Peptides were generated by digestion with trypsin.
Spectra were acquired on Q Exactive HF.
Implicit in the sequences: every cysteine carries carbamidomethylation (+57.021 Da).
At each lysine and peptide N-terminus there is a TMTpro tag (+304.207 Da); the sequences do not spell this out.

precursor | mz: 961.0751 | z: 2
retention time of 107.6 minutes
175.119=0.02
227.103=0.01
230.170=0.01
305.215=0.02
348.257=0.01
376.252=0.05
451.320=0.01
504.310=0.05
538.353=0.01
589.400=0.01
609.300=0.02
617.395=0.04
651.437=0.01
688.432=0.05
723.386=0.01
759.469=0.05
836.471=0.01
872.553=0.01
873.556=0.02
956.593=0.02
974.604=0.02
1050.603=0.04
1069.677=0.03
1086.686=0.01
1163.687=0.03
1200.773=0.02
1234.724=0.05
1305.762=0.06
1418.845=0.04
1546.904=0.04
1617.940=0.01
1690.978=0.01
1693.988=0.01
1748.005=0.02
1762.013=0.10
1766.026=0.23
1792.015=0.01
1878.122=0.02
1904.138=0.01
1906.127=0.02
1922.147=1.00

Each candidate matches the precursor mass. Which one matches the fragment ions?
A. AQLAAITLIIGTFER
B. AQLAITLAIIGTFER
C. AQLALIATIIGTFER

A fits best.

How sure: 99%
Labelled peaks: 175.12 [y1] | 609.30 [y5] | 376.25 [b1] | 504.31 [b2] | 617.40 [b3] | 688.43 [b4] | 759.47 [b5] | 872.55 [b6] | 1086.69 [b8] | 348.26 [a1] | 589.40 [a3] | 305.22 [intact tag]